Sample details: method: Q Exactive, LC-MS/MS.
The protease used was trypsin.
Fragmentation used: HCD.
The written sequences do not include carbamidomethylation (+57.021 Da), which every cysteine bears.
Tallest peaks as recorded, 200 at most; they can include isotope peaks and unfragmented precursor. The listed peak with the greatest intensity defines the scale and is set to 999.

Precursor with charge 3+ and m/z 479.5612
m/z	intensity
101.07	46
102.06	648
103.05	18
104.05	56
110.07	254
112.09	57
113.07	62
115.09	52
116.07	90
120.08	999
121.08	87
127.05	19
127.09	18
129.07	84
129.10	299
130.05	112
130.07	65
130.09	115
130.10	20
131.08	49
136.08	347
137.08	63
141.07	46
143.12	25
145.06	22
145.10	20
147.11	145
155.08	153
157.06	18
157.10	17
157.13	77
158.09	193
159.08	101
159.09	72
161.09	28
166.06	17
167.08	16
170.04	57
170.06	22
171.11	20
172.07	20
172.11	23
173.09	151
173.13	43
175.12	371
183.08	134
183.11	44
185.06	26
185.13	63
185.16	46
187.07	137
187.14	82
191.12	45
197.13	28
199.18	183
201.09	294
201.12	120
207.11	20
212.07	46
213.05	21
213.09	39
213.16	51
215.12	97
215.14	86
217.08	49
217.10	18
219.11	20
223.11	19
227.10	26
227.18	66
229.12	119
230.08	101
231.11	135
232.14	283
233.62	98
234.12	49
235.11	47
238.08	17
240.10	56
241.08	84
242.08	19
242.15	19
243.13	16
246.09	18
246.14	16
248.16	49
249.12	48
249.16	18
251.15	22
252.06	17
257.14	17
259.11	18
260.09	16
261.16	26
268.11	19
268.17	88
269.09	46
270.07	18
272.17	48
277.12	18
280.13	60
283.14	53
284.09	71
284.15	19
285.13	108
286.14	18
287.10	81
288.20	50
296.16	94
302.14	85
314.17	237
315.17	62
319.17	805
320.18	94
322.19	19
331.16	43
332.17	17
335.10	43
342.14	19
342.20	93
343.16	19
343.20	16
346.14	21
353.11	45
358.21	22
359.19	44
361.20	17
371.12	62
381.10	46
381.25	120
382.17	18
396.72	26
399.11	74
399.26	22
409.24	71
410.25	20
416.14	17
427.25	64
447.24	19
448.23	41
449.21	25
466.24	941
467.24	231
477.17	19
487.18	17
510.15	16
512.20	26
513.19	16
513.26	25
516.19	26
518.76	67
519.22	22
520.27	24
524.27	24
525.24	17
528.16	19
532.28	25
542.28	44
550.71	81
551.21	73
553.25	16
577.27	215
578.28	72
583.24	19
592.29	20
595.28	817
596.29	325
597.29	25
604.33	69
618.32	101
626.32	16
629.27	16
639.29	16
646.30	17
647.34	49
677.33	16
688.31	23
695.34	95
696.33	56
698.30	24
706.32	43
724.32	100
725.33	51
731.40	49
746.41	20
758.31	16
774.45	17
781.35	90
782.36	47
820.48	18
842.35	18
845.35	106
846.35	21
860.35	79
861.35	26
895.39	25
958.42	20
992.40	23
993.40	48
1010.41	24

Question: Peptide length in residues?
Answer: Its length is 13 residues.

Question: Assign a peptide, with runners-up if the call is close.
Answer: EALIDNGEEFSGR
Estimated confidence: very high, 99%

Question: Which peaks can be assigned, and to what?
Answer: {"102.06": "a1", "112.09": "immonium R-NH3", "120.08": "immonium F", "121.08": "immonium F M+1", "127.05": "internal-SG-H2O", "145.06": "internal-SG", "157.13": "internal-AL-CO", "158.09": "y1-NH3", "159.08": "internal-GE-CO", "172.07": "internal-NG", "173.09": "a2", "175.12": "y1", "183.08": "b2-H2O", "185.13": "internal-AL", "187.07": "internal-GE", "199.18": "internal-LI-CO", "201.09": "b2", "201.12": "internal-ID-CO", "207.11": "internal-FS-CO", "215.12": "y2-NH3", "227.18": "internal-LI", "229.12": "internal-ID", "230.08": "internal-DN", "232.14": "y2", "233.62": "y4++", "234.12": "y4++ M+1", "235.11": "internal-FS", "249.12": "internal-EF-CO", "259.11": "internal-EF-H2O", "277.12": "internal-EF", "287.10": "internal-DNG", "296.16": "b3-H2O", "302.14": "y3-NH3", "314.17": "b3", "315.17": "b3 M+1", "319.17": "y3", "320.18": "y3 M+1", "342.20": "internal-LID", "343.16": "internal-IDN", "343.20": "internal-LID M+1", "382.17": "y7-H2O++", "399.26": "a4", "409.24": "b4-H2O", "410.25": "b4-H2O M+1", "416.14": "internal-DNGE", "427.25": "b4", "448.23": "y4-H2O", "449.21": "y4-NH3", "466.24": "y4", "467.24": "y4 M+1", "542.28": "b5", "553.25": "y10-H2O++", "577.27": "y5-H2O", "578.28": "y5-H2O M+1", "595.28": "y5", "596.29": "y5 M+1", "597.29": "y5 M+2", "695.34": "b7-H2O", "696.33": "b7-NH3", "706.32": "y6-H2O", "724.32": "y6", "725.33": "y6 M+1", "781.35": "y7", "782.36": "y7 M+1", "895.39": "y8", "993.40": "y9-NH3", "1010.41": "y9"}

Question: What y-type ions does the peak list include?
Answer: y1, y2, y3, y4, y5, y6, y7, y8 and y9.

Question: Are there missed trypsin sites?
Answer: No missed sites.

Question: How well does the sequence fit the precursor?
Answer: The computed m/z is 479.5599; the error is therefore +2.7 ppm.